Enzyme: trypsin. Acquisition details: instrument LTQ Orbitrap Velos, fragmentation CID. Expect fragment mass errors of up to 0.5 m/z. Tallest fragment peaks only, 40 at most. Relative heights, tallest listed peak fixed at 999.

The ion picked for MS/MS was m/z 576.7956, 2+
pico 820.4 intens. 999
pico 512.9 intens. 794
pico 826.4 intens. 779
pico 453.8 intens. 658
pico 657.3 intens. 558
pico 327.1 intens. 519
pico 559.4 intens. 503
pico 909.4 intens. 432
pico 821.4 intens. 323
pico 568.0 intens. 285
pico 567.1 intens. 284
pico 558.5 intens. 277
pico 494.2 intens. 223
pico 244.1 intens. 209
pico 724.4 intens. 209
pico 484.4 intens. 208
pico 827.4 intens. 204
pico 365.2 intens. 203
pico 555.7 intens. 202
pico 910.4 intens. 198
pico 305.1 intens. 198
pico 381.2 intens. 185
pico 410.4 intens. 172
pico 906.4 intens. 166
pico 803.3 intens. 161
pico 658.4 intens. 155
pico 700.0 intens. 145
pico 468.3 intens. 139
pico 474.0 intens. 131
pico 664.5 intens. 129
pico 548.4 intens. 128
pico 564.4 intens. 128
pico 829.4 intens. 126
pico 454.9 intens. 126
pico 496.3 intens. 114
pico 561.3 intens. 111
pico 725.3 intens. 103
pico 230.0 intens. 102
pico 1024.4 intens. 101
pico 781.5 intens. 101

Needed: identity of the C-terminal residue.
K, lysine.

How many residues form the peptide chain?
Peptide length = 10 residues.

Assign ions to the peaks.
244.1	y_2
305.1	a_4
381.2	y_3
484.4	y_7^2+
494.2	y_4
496.3	b_5
512.9	y_8^2+
548.4	y_9^2+
568.0	precursor-H2O^2+
657.3	y_5
658.4	y_5 iso1
820.4	y_6
821.4	y_6 iso1
909.4	b_8
910.4	b_8 iso1
1024.4	y_8

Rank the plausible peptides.
GAGFYYLHPK
Est. probability: 99%
Close rivals: none close

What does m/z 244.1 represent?
What appears at m/z 244.1 is y_2, namely the last 2 residues (PK), charge 1+.

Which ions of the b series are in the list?
b5 and b8.

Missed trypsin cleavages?
The peptide contains none.